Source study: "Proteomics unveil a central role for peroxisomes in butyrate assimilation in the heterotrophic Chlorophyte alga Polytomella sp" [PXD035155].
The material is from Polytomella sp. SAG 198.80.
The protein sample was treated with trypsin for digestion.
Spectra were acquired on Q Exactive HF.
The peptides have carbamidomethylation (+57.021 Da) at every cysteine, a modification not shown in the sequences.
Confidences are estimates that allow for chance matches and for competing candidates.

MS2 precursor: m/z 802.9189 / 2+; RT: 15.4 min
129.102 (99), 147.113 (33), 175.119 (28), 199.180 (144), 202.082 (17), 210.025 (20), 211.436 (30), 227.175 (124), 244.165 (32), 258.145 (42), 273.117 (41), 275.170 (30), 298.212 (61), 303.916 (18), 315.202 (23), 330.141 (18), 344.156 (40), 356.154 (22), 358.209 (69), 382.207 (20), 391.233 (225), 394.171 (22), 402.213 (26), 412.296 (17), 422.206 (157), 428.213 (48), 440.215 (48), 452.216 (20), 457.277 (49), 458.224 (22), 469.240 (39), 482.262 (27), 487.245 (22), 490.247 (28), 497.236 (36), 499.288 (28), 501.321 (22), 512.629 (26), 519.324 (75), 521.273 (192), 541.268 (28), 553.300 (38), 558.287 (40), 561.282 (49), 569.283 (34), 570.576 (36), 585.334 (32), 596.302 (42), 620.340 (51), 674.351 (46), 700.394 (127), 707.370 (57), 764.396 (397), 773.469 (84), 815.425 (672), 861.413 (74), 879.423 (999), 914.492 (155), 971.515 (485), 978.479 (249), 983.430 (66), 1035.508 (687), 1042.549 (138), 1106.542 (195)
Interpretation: LIASNAGVN(deam)GSVVM(ox)QK
Estimated probability: 99%
Not ruled out: -
Chemical formula: C67H117N19O24S; Theoretical neutral mass: 1603.8240 Da; Share of listed intensity explained: 81%; Protein match: Uncharacterized protein (PPAR00522_LOCUS17685, A0A7S0VJG3); Position in protein: 490-505; Neutral mass: 1603.823 Da; Residues whose order the peaks leave open: S4-N5
Peak assignments:
mz,ion
129.102,y1-H2O
147.113,y1
199.180,a2
202.082,SN internal
227.175,b2
258.145,y2-NH3
273.117,ASN internal
275.170,y2
298.212,b3
330.141,SNAG internal
344.156,ASNA internal
358.209,y3-CH4SO
422.206,y3
440.215,y8++
457.277,y4-CH4SO
482.262,b5-NH3
499.288,b5
521.273,y4
553.300,b6-NH3
620.340,y5
700.394,y7-CH4SO
707.370,y6
764.396,y7
815.425,y8-CH4SO
861.413,y8-H2O
879.423,y8
914.492,y9-CH4SO
971.515,y10-CH4SO
978.479,y9
1035.508,y10
1042.549,y11-CH4SO
1106.542,y11